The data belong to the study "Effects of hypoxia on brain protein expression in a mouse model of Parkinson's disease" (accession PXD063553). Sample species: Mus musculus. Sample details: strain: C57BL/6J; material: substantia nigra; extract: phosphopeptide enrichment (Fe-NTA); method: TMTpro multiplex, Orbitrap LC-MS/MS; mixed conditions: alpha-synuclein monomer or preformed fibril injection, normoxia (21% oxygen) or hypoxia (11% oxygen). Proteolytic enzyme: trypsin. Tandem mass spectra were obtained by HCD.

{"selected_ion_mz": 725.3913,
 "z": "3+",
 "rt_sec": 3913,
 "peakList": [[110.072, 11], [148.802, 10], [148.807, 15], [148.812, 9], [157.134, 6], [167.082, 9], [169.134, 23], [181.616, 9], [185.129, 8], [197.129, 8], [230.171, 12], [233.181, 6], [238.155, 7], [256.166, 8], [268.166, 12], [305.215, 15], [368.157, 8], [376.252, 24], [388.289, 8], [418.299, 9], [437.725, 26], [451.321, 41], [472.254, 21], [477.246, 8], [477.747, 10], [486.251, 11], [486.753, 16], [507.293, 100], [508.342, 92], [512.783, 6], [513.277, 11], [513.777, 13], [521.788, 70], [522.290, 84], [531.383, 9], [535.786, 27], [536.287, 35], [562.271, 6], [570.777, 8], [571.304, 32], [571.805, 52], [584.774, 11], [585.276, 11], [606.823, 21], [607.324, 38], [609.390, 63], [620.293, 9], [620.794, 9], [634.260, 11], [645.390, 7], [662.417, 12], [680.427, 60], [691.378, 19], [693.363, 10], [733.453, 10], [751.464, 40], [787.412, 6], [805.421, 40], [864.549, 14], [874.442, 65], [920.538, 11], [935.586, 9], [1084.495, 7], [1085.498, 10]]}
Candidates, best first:
1. [+304.2071]-AMPSNS[+79.9663]PVAALAATGK[+304.2071]: near certain
Chemical formula: C79[13C]14H159N20[15N]4O30PS | Calculated monoisotopic mass: 2173.1463 Da | Error: +2.6 ppm | Matched intensity: 49% | Backbone bonds with an ion: 11 of 15 | Protein's organism: Mus musculus
Fragment matches: 157.134 (internal AL-CO); 169.134 (internal PV-CO); 185.129 (internal AL); 197.129 (internal PV); 256.166 (internal AAL); 268.166 (internal PVA); 305.215 (cleaved tag); 376.252 (b1); 451.321 (y1); 507.293 (b2); 508.342 (y2); 609.390 (y3); 662.417 (y4-H2O); 680.427 (y4); 691.378 (b4); 733.453 (y5-H2O); 751.464 (y5); 787.412 (b5-H2O); 805.421 (b5); 864.549 (y6); 874.442 (b6-H3PO4); 935.586 (y7)